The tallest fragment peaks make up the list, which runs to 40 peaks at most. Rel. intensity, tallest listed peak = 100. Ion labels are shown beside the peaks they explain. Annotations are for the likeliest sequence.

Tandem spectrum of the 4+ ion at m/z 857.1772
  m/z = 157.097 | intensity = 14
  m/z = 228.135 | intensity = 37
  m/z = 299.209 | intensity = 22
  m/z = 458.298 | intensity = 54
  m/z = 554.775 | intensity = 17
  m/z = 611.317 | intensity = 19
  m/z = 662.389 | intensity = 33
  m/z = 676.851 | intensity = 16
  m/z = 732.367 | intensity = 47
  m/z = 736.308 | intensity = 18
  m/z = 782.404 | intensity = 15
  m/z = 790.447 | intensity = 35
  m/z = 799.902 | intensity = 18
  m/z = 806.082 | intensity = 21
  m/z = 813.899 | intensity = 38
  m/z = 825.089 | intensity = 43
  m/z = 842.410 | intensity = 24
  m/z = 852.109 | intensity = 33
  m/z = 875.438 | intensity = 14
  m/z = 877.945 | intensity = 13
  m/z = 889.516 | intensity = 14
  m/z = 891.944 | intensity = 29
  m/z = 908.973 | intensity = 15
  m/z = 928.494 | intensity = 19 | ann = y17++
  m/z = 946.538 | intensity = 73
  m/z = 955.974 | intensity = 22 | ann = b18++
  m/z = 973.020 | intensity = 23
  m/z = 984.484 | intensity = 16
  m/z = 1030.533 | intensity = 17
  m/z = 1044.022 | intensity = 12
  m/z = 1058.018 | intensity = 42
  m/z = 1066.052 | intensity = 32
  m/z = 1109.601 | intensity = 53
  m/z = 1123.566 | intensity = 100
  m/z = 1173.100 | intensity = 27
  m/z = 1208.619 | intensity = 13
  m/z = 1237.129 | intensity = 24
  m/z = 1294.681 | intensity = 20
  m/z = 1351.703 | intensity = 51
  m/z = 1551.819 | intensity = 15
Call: ETAEQDRPSQNNTVGLLGQTDAPEVTREELK
P(correct): 0.60
Other candidates: -
Precursor neutral mass: 3424.680 Da
Likely interfering peptide: VGAVDADKHQSLGGQYGVQGFPTIK, 3+, precursor 858.11. Ions: b2 (157.10) | b3 (228.14) | y4 (458.30) | y6 (662.39) | y7 (790.45) | y8 (889.52) | y9 (946.54) | y10 (1109.60) | y12 (1294.68) | y13 (1351.70) | y15 (1551.82)

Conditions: The sample was prepared from Cricetulus griseus. The proteins had been digested by trypsin. Note that the data were acquired on Orbitrap Eclipse with HCD fragmentation.